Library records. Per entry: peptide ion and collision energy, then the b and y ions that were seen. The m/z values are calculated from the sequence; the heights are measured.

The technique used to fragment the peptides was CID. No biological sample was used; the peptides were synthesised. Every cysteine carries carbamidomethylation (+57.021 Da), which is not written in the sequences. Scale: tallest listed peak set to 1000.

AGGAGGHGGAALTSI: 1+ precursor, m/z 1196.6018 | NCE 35
peak_mz 877.427, int 1000, annotation b12
peak_mz 978.475, int 632, annotation b13
peak_mz 764.343, int 577, annotation b11
peak_mz 1065.507, int 387, annotation b14
peak_mz 693.306, int 335, annotation b10
peak_mz 1068.543, int 233, annotation y13
peak_mz 508.226, int 172, annotation b7
peak_mz 940.485, int 146, annotation y11
peak_mz 826.442, int 132, annotation y9
peak_mz 622.269, int 89, annotation b9
peak_mz 565.248, int 87, annotation b8
peak_mz 1011.522, int 76, annotation y12
peak_mz 883.463, int 64, annotation y10
peak_mz 1125.565, int 42, annotation y14
peak_mz 689.383, int 35, annotation y8
peak_mz 632.361, int 9, annotation y7
peak_mz 433.266, int 8, annotation y4
peak_mz 504.303, int 3, annotation y5
peak_mz 575.340, int 3, annotation y6
peak_mz 371.167, int 1, annotation b6

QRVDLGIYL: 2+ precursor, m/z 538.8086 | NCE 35
peak_mz 782.452, int 1000, annotation b7
peak_mz 473.261, int 731, annotation b8(2+)
peak_mz 295.165, int 657, annotation y2
peak_mz 945.515, int 79, annotation b8
peak_mz 391.730, int 62, annotation b7(2+)
peak_mz 612.346, int 51, annotation b5
peak_mz 408.249, int 42, annotation y3
peak_mz 465.271, int 38, annotation y4
peak_mz 669.368, int 33, annotation b6
peak_mz 499.262, int 25, annotation b4
peak_mz 578.355, int 15, annotation y5
peak_mz 250.135, int 12, annotation b4(2+)
peak_mz 792.450, int 10, annotation y7
peak_mz 384.235, int 9, annotation b3
peak_mz 285.167, int 8, annotation b2
peak_mz 693.382, int 5, annotation y6
peak_mz 335.188, int 2, annotation b6(2+)
peak_mz 948.551, int 1, annotation y8

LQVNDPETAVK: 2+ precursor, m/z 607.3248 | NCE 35
peak_mz 972.500, int 1000, annotation y9
peak_mz 873.431, int 497, annotation y8
peak_mz 242.150, int 385, annotation b2
peak_mz 644.361, int 337, annotation y6
peak_mz 570.288, int 159, annotation b5
peak_mz 759.388, int 131, annotation y7
peak_mz 341.218, int 122, annotation b3
peak_mz 1067.537, int 110, annotation b10
peak_mz 550.783, int 97, annotation y10(2+)
peak_mz 418.266, int 38, annotation y4
peak_mz 455.261, int 37, annotation b4
peak_mz 968.468, int 30, annotation b9
peak_mz 317.218, int 24, annotation y3
peak_mz 246.181, int 20, annotation y2
peak_mz 796.384, int 20, annotation b7
peak_mz 897.431, int 18, annotation b8
peak_mz 486.753, int 17, annotation y9(2+)
peak_mz 547.309, int 7, annotation y5
peak_mz 1100.558, int 3, annotation y10
peak_mz 437.219, int 3, annotation y8(2+)
peak_mz 667.341, int 2, annotation b6
peak_mz 380.198, int 1, annotation y7(2+)
peak_mz 274.158, int 1, annotation y5(2+)

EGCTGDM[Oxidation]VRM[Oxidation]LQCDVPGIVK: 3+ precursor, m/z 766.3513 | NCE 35
peak_mz 716.376, int 1000, annotation y12(2+)
peak_mz 887.466, int 930, annotation y8
peak_mz 925.452, int 908, annotation y16(2+)
peak_mz 513.340, int 635, annotation y5
peak_mz 1015.524, int 390, annotation y9
peak_mz 727.435, int 386, annotation y7
peak_mz 896.941, int 347, annotation y15(2+)
peak_mz 612.408, int 302, annotation y6
peak_mz 705.794, int 254, annotation b12(2+)
peak_mz 839.428, int 230, annotation y14(2+)
peak_mz 641.765, int 157, annotation b11(2+)
peak_mz 843.323, int 138, annotation b14(2+)
peak_mz 1026.436, int 137, annotation b18(2+)
peak_mz 866.302, int 112, annotation b8
peak_mz 638.325, int 112, annotation y11(2+)
peak_mz 892.857, int 111, annotation b15(2+)
peak_mz 564.808, int 99, annotation y10(2+)
peak_mz 444.236, int 99, annotation y8(2+)
peak_mz 347.102, int 89, annotation b3
peak_mz 1055.991, int 77, annotation y18(2+)
peak_mz 620.198, int 77, annotation b6
peak_mz 1075.970, int 69, annotation b19(2+)
peak_mz 508.266, int 68, annotation y9(2+)
peak_mz 1128.608, int 61, annotation y10
peak_mz 585.223, int 55, annotation b10(2+)
peak_mz 246.181, int 47, annotation y2
peak_mz 1275.644, int 41, annotation y11
peak_mz 448.150, int 41, annotation b4
peak_mz 1022.403, int 36, annotation b9
peak_mz 511.705, int 31, annotation b9(2+)
peak_mz 941.384, int 30, annotation b16(2+)
peak_mz 505.171, int 29, annotation b5
peak_mz 1282.522, int 27, annotation b11
peak_mz 785.810, int 26, annotation b13(2+)
peak_mz 416.287, int 24, annotation y4
peak_mz 359.265, int 23, annotation y3
peak_mz 969.894, int 22, annotation b17(2+)
peak_mz 1169.438, int 20, annotation b10
peak_mz 257.173, int 13, annotation y5(2+)
peak_mz 1410.581, int 13, annotation b12
peak_mz 1784.707, int 11, annotation b15
peak_mz 364.221, int 8, annotation y7(2+)

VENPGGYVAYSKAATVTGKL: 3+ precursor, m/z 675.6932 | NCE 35
peak_mz 898.981, int 1000, annotation y18(2+)
peak_mz 841.959, int 764, annotation y17(2+)
peak_mz 963.502, int 78, annotation y19(2+)
peak_mz 793.433, int 56, annotation y16(2+)
peak_mz 229.118, int 54, annotation b2
peak_mz 343.161, int 40, annotation b3
peak_mz 764.922, int 34, annotation y15(2+)
peak_mz 654.880, int 21, annotation y13(2+)
peak_mz 618.382, int 20, annotation y6
peak_mz 947.489, int 16, annotation b19(2+)
peak_mz 736.411, int 14, annotation y14(2+)
peak_mz 605.346, int 10, annotation y12(2+)
peak_mz 569.827, int 10, annotation y11(2+)
peak_mz 760.456, int 10, annotation y8
peak_mz 440.214, int 9, annotation b4
peak_mz 883.441, int 9, annotation b18(2+)
peak_mz 517.334, int 9, annotation y5
peak_mz 633.312, int 7, annotation b12(2+)
peak_mz 418.266, int 7, annotation y4
peak_mz 704.349, int 7, annotation b14(2+)
peak_mz 854.931, int 6, annotation b17(2+)
peak_mz 689.419, int 6, annotation y7
peak_mz 754.873, int 6, annotation b15(2+)
peak_mz 888.551, int 5, annotation y9
peak_mz 488.295, int 4, annotation y10(2+)
peak_mz 497.235, int 4, annotation b5
peak_mz 816.389, int 3, annotation b8
peak_mz 1050.489, int 3, annotation b10
peak_mz 887.426, int 3, annotation b9
peak_mz 717.320, int 3, annotation b7
peak_mz 1209.684, int 3, annotation y12
peak_mz 317.218, int 2, annotation y3
peak_mz 804.407, int 2, annotation b16(2+)
peak_mz 1138.647, int 2, annotation y11
peak_mz 668.830, int 1, annotation b13(2+)
peak_mz 260.197, int 1, annotation y2
peak_mz 345.213, int 1, annotation y7(2+)
peak_mz 259.171, int 1, annotation y5(2+)
peak_mz 380.732, int 1, annotation y8(2+)
peak_mz 975.583, int 1, annotation y10
peak_mz 1265.616, int 1, annotation b12
peak_mz 1308.752, int 1, annotation y13
peak_mz 209.637, int 1, annotation y4(2+)
peak_mz 1407.690, int 1, annotation b14
peak_mz 1607.806, int 1, annotation b16

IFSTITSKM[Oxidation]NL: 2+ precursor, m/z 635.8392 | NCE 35
peak_mz 709.355, int 1000, annotation y6
peak_mz 1010.519, int 425, annotation y9
peak_mz 570.292, int 424, annotation b10(2+)
peak_mz 608.307, int 327, annotation y5
peak_mz 562.324, int 319, annotation b5
peak_mz 822.439, int 201, annotation y7
peak_mz 521.275, int 186, annotation y4
peak_mz 1025.534, int 183, annotation b9
peak_mz 579.297, int 182, annotation y10(2+)
peak_mz 261.160, int 158, annotation b2
peak_mz 923.487, int 105, annotation y8
peak_mz 449.239, int 101, annotation b4
peak_mz 878.498, int 93, annotation b8
peak_mz 393.180, int 82, annotation y3
peak_mz 505.763, int 71, annotation y9(2+)
peak_mz 348.192, int 68, annotation b3
peak_mz 513.270, int 64, annotation b9(2+)
peak_mz 246.145, int 53, annotation y2
peak_mz 663.371, int 42, annotation b6
peak_mz 750.403, int 34, annotation b7
peak_mz 1139.577, int 23, annotation b10
peak_mz 1157.587, int 12, annotation y10
peak_mz 462.247, int 9, annotation y8(2+)
peak_mz 355.181, int 3, annotation y6(2+)

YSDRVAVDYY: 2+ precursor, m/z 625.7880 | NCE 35
peak_mz 791.405, int 1000, annotation b7
peak_mz 535.251, int 832, annotation b9(2+)
peak_mz 906.432, int 567, annotation b8
peak_mz 1069.495, int 462, annotation b9
peak_mz 345.145, int 351, annotation y2
peak_mz 692.336, int 299, annotation b6
peak_mz 251.103, int 221, annotation b2
peak_mz 460.171, int 220, annotation y3
peak_mz 559.240, int 126, annotation y4
peak_mz 522.231, int 81, annotation b4
peak_mz 453.719, int 62, annotation b8(2+)
peak_mz 182.081, int 51, annotation y1
peak_mz 1000.473, int 39, annotation y8
peak_mz 885.446, int 21, annotation y7
peak_mz 396.206, int 19, annotation b7(2+)
peak_mz 729.345, int 16, annotation y6
peak_mz 1087.505, int 12, annotation y9
peak_mz 443.227, int 12, annotation y7(2+)
peak_mz 544.256, int 10, annotation y9(2+)
peak_mz 366.130, int 7, annotation b3
peak_mz 621.299, int 3, annotation b5
peak_mz 311.153, int 1, annotation b5(2+)
peak_mz 630.277, int 1, annotation y5

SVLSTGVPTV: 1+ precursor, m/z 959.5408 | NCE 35
peak_mz 644.361, int 1000, annotation b7
peak_mz 842.462, int 164, annotation b9
peak_mz 773.440, int 152, annotation y8
peak_mz 316.187, int 80, annotation y3
peak_mz 545.293, int 56, annotation b6
peak_mz 660.356, int 54, annotation y7
peak_mz 573.324, int 34, annotation y6
peak_mz 741.414, int 33, annotation b8
peak_mz 415.255, int 28, annotation y4
peak_mz 472.277, int 17, annotation y5
peak_mz 488.271, int 16, annotation b5
peak_mz 300.192, int 13, annotation b3
peak_mz 387.224, int 10, annotation b4
peak_mz 872.509, int 1, annotation y9

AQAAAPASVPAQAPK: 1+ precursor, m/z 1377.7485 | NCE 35
peak_mz 611.351, int 1000, annotation y6
peak_mz 965.541, int 609, annotation y10
peak_mz 1036.579, int 208, annotation y11
peak_mz 1134.590, int 146, annotation b13
peak_mz 1178.653, int 121, annotation y13
peak_mz 797.452, int 115, annotation y8
peak_mz 1107.616, int 90, annotation y12
peak_mz 767.405, int 86, annotation b9
peak_mz 710.420, int 71, annotation y7
peak_mz 581.304, int 64, annotation b7
peak_mz 1063.553, int 53, annotation b12
peak_mz 510.267, int 53, annotation b6
peak_mz 935.495, int 23, annotation b11
peak_mz 864.457, int 15, annotation b10
peak_mz 868.489, int 14, annotation y9
peak_mz 668.336, int 14, annotation b8
peak_mz 443.261, int 12, annotation y4
peak_mz 1231.643, int 7, annotation b14
peak_mz 514.298, int 6, annotation y5
peak_mz 1306.711, int 6, annotation y14
peak_mz 413.214, int 5, annotation b5

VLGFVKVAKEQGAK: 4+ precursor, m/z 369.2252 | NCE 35
peak_mz 421.247, int 1000, annotation y12(3+)
peak_mz 458.942, int 598, annotation y13(3+)
peak_mz 213.160, int 32, annotation b2
peak_mz 529.322, int 31, annotation y10(2+)
peak_mz 631.367, int 14, annotation y12(2+)
peak_mz 602.856, int 12, annotation y11(2+)
peak_mz 479.788, int 9, annotation y9(2+)
peak_mz 277.496, int 5, annotation y8(3+)
peak_mz 532.273, int 4, annotation y5
peak_mz 516.318, int 3, annotation b5
peak_mz 417.250, int 2, annotation b4
peak_mz 330.687, int 2, annotation y6(2+)
peak_mz 147.113, int 2, annotation y1
peak_mz 275.171, int 1, annotation y3
peak_mz 314.876, int 1, annotation b9(3+)
peak_mz 266.640, int 1, annotation y5(2+)
peak_mz 731.405, int 1, annotation y7
peak_mz 471.810, int 1, annotation b9(2+)
peak_mz 270.181, int 1, annotation b3
peak_mz 644.413, int 1, annotation b6
peak_mz 443.263, int 1, annotation b13(3+)
peak_mz 357.890, int 1, annotation b10(3+)
peak_mz 660.367, int 1, annotation y6
peak_mz 407.763, int 1, annotation b8(2+)
peak_mz 244.473, int 1, annotation y7(3+)
peak_mz 400.576, int 1, annotation b11(3+)
peak_mz 536.332, int 1, annotation b10(2+)
peak_mz 830.473, int 1, annotation y8
peak_mz 218.150, int 1, annotation y2
peak_mz 419.584, int 1, annotation b12(3+)
peak_mz 202.119, int 1, annotation y4(2+)
peak_mz 372.244, int 1, annotation b7(2+)
peak_mz 138.089, int 1, annotation y3(2+)
peak_mz 814.519, int 1, annotation b8
peak_mz 743.481, int 1, annotation b7

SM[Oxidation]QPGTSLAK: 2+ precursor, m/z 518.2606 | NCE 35
peak_mz 673.388, int 1000, annotation y7
peak_mz 801.446, int 518, annotation y8
peak_mz 235.075, int 273, annotation b2
peak_mz 363.133, int 266, annotation b3
peak_mz 218.150, int 74, annotation y2
peak_mz 418.266, int 65, annotation y4
peak_mz 474.745, int 45, annotation y9(2+)
peak_mz 889.408, int 39, annotation b9
peak_mz 576.335, int 32, annotation y6
peak_mz 460.186, int 31, annotation b4
peak_mz 618.255, int 29, annotation b6
peak_mz 818.371, int 28, annotation b8
peak_mz 401.227, int 27, annotation y8(2+)
peak_mz 331.234, int 15, annotation y3
peak_mz 705.287, int 9, annotation b7
peak_mz 147.113, int 2, annotation y1
peak_mz 337.198, int 1, annotation y7(2+)
peak_mz 260.160, int 1, annotation y5(2+)
peak_mz 948.482, int 1, annotation y9

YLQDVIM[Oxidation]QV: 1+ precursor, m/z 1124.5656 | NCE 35
peak_mz 1007.487, int 1000, annotation b8
peak_mz 879.428, int 629, annotation b7
peak_mz 732.393, int 491, annotation b6
peak_mz 619.309, int 308, annotation b5
peak_mz 506.264, int 259, annotation y4
peak_mz 848.418, int 205, annotation y7
peak_mz 393.180, int 169, annotation y3
peak_mz 520.240, int 96, annotation b4
peak_mz 720.360, int 93, annotation y6
peak_mz 605.333, int 61, annotation y5
peak_mz 405.213, int 61, annotation b3
peak_mz 961.502, int 31, annotation y8

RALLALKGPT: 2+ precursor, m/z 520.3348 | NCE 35
peak_mz 766.530, int 1000, annotation b7
peak_mz 638.435, int 413, annotation b6
peak_mz 823.551, int 290, annotation b8
peak_mz 217.118, int 200, annotation y2
peak_mz 274.140, int 177, annotation y3
peak_mz 402.235, int 158, annotation y4
peak_mz 525.351, int 104, annotation b5
peak_mz 460.806, int 96, annotation b9(2+)
peak_mz 454.314, int 82, annotation b4
peak_mz 412.279, int 71, annotation b8(2+)
peak_mz 586.356, int 27, annotation y6
peak_mz 341.230, int 21, annotation b3
peak_mz 883.561, int 11, annotation y9
peak_mz 699.440, int 10, annotation y7
peak_mz 228.146, int 6, annotation b2
peak_mz 812.524, int 5, annotation y8
peak_mz 920.604, int 2, annotation b9
peak_mz 442.284, int 2, annotation y9(2+)
peak_mz 515.319, int 1, annotation y5
peak_mz 258.163, int 1, annotation y5(2+)
peak_mz 350.224, int 1, annotation y7(2+)
peak_mz 319.721, int 1, annotation b6(2+)
peak_mz 263.179, int 1, annotation b5(2+)